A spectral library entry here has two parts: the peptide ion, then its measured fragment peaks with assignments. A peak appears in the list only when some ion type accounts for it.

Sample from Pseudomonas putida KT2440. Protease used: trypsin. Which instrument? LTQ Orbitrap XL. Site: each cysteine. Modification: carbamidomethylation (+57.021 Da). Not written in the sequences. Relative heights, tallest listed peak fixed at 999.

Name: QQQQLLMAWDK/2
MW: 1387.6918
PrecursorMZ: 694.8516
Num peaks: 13
101.071 257 a1
129.102 999 y1-H2O
147.113 203 y1
159.091 54 W immonium
240.097 178 b2-NH3
257.124 108 b2
262.140 172 y2
368.156 49 b3-NH3
448.217 56 y3
519.255 131 y4
650.299 186 y5
685.849 430 precursor-H2O++
763.380 177 y6
ID confidence: confident, 99%

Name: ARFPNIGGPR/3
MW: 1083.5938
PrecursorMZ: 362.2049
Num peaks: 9
86.097 999 L/I immonium
120.081 389 F immonium
175.118 153 y1
228.146 87 b2
255.144 43 y2-NH3
329.193 195 y3
375.212 219 b3
386.213 719 y4
586.307 425 b5
ID confidence: confident, 99%